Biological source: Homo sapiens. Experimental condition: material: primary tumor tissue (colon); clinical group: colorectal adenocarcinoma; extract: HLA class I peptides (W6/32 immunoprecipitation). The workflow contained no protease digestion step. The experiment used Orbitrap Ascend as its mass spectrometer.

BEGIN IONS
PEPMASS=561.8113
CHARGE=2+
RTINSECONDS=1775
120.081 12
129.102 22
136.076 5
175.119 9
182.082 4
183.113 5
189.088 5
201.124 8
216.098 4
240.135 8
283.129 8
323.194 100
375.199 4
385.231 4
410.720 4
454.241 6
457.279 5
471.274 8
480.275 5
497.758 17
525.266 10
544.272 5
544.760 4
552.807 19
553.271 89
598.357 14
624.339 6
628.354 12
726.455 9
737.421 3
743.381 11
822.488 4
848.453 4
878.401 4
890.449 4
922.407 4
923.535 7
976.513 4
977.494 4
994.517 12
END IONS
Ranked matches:
* KEQLVKNTY	99%
Mods: none | Chemical formula: C50H83N13O16 | Calculated mass: 1121.6081 Da | Error: -0.0 ppm | Bonds covered: 7 of 8 | Protein: Kunitz-type protease inhibitor 2 (SPINT2, O43291) | Observed mass: 1121.608 Da
Fragment assignments: y1 = 182.082; y2 = 283.129; y4 = 525.266; y5 = 624.339; y6 = 737.421; y8 = 994.517; y8++ = 497.758; b5 = 598.357; b6 = 726.455; b8++ = 471.274; y7-NH3 = 848.453; y8-H2O = 976.513; y8-NH3 = 977.494; b2-H2O = 240.135; b7-H2O = 822.488; b8-H2O = 923.535; prec-H2O++ = 552.807; Y immonium = 136.076